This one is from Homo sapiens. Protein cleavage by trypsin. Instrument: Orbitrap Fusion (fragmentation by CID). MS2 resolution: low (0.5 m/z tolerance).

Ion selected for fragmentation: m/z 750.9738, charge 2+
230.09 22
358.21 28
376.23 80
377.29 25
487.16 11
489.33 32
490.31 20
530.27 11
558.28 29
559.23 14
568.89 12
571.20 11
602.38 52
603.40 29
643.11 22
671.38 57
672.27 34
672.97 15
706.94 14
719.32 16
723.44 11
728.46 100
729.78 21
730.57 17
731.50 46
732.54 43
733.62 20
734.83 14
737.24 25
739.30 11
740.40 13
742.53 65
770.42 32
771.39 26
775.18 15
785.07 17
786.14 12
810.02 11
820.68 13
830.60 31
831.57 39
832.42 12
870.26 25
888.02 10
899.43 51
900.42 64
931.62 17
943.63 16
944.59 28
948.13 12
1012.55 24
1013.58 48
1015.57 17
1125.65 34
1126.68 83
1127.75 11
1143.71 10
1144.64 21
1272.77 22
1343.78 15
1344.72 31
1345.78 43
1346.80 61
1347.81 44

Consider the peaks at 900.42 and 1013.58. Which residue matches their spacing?
Spacing 113.16 -> leucine or isoleucine (L/I), residue mass 113.08.

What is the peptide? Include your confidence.
  (+229.16)-EELANLLIK(+229.16), 0.98

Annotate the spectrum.
358.21: y1-H2O or y4^2+
376.23: y1
377.29: y1 isotope
489.33: y2
602.38: y3
899.43: b6
900.42: y6
1012.55: b7
1013.58: y7
1125.65: b8